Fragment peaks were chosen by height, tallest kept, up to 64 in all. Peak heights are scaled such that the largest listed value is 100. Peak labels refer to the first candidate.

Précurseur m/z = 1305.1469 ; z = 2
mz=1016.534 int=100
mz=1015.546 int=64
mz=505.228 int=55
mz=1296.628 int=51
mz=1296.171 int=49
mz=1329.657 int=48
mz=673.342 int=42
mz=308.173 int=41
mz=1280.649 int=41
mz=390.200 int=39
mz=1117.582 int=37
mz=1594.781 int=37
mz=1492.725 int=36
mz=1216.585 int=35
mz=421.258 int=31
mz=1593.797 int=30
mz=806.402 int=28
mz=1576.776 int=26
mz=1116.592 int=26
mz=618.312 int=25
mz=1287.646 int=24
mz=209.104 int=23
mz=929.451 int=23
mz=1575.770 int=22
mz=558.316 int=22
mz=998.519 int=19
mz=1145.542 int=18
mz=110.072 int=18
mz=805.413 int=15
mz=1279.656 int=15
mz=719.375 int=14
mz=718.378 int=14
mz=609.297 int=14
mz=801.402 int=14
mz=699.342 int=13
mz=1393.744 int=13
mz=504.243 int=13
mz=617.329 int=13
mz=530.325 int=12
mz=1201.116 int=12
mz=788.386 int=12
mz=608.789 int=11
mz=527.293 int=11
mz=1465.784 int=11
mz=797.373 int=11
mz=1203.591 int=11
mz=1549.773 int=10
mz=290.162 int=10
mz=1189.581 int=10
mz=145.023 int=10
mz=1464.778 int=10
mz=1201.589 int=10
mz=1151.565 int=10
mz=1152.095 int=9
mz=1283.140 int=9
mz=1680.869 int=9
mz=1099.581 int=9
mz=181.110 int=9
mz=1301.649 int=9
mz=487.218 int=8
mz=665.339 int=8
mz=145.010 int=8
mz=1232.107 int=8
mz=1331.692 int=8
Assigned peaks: 1016.53 = y_9 | 505.23 = y_4 | 1296.63 = precursor-NH3^2 | 1296.17 = precursor-H2O^2 | 1329.66 = b_12 | 673.34 = b_6 | 308.17 = b_3 | 1280.65 = y_11 | 390.20 = y_3 | 1117.58 = y_10 | 1492.73 = b_13 | 1216.59 = b_11 | 421.26 = b_4 | 1593.80 = b_14 | 806.40 = y_7 | 1576.78 = y_14-NH3 | 618.31 = y_5 | 209.10 = b_2 | 929.45 = b_8 | 1575.77 = b_14-H2O | 558.32 = b_5 | 998.52 = y_9-H2O | 1145.54 = b_10 | 110.07 = imm. H | 719.38 = y_6 | 801.40 = b_7 | 1393.74 = y_12 | 530.33 = a_5 | 1201.12 = y_21^2 | 788.39 = y_7-H2O | 608.79 = b_11^2 | 1465.78 = y_13 isotope | 797.37 = b_14^2 | 290.16 = b_3-H2O | 1464.78 = y_13 | 1151.57 = y_20^2 | 1680.87 = y_15 | 1099.58 = y_10-H2O | 181.11 = a_2 | 487.22 = y_4-H2O | 665.34 = b_12^2 | 1232.11 = b_22^2
Possible identities: {"HAVLHDQQSEAIYTPLSTLN(deam)NEK": "50%", "another sequence or form": "50%"}

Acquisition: Origin (species): Saccharomyces cerevisiae. Sample details: material: mitochondria; genotype: fmp40 deletion; method: Orbitrap Exploris 480, DDA positive mode. Protease for the digest: trypsin. Fragmentation used: HCD.